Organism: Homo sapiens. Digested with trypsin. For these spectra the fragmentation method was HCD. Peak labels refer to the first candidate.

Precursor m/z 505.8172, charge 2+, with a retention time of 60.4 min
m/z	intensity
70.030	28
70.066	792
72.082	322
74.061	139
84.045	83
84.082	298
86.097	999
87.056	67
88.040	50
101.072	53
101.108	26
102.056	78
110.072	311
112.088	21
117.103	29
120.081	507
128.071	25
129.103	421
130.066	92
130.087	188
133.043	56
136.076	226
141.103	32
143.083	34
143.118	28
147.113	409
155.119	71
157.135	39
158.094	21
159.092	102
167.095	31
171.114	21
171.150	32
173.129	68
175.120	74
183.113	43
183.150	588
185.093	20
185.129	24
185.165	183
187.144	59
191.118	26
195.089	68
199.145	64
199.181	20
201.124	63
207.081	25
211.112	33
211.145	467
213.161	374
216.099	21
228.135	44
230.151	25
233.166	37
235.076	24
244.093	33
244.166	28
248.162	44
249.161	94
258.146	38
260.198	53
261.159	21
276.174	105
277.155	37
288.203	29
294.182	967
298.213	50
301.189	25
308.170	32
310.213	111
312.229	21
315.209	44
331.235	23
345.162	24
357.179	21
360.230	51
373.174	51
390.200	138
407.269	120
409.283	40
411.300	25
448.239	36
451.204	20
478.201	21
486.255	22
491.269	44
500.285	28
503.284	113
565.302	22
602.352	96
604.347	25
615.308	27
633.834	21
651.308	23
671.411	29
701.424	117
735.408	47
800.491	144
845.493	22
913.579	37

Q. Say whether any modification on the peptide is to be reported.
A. No modification to report.

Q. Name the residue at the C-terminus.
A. K, that is, lysine.

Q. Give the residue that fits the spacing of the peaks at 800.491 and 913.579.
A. The match is leucine or isoleucine (L/I): gap 113.088, residue mass 113.084.

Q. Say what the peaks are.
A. y1 +K = 147.113, y3 +NE = 390.200, y4 +I = 503.284, y5 +V = 602.352, y6 +V = 701.424, y7 +V = 800.491, y8 +L = 913.579, b2 +PL = 211.145, b3 +V = 310.213, b4 +V = 409.283, y1-18 = 129.103, y1-17 = 130.087, y2-18 = 258.146, y3-17 = 373.174, y4-17 = 486.255, a2 = 183.150, internal-VV-28 = 171.150, internal-LV-28 = 185.165, internal-VV = 199.145, internal-LV = 213.161, internal-NE-28 = 216.099, internal-IN = 228.135, internal-NE = 244.093, internal-VVV = 298.213, internal-LVV = 312.229, internal-INE = 357.179, internal-LVVV = 411.300, immonium P = 70.066, immonium V = 72.082, immonium E-18 = 84.045, immonium K-17 = 84.082, immonium L/I = 86.097, immonium N = 87.056, immonium K = 101.108, immonium E = 102.056

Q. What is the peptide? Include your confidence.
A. PLVVVINEK
Assignment confidence: high, 99%
Other candidates: none